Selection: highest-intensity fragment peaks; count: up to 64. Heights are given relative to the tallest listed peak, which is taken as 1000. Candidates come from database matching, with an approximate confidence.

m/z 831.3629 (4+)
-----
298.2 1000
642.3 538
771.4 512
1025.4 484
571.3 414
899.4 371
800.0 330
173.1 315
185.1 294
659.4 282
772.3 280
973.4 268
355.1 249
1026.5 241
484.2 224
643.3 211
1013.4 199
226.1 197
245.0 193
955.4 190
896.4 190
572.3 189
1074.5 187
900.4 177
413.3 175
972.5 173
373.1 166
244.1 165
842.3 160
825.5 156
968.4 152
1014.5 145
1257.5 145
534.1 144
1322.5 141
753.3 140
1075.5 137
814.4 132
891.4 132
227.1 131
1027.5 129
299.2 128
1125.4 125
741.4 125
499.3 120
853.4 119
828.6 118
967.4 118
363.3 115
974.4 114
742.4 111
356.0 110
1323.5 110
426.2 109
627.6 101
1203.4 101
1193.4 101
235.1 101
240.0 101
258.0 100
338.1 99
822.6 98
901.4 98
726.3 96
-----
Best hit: TAMSTPHVAEPAENEQDEQDENGAEASADLR[+10.0083] [very high]
PTMs: a heavy SILAC label on R31; Mass error: +0.7 ppm; Matched intensity: 57%; Bonds covered: 16 of 30; Observed mass: 3321.422 Da
Identified fragments: 298.2 [y2], 642.3 [y6], 771.4 [y7], 1025.4 [b10], 571.3 [y5], 899.4 [y9], 173.1 [b2], 185.1 [y1], 772.3 [y7 isotope], 1026.5 [b10 isotope], 484.2 [y4], 643.3 [y6 isotope], 1013.4 [y10], 896.4 [b9], 572.3 [y5 isotope], 900.4 [y9 isotope], 413.3 [y3 or b8++], 373.1 [b4-H2O], 842.3 [y8], 1014.5 [y10 isotope], 1257.5 [y12], 1322.5 [b13], 753.3 [y7-H2O], 1323.5 [b13 isotope], 1203.4 [b22-H2O++], 1193.4 [b12], 726.3 [b7]

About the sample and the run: Organism(s): Homo sapiens. Mass spectrometer used: Orbitrap Fusion. The fragment scans are low resolution (about ±0.5 m/z).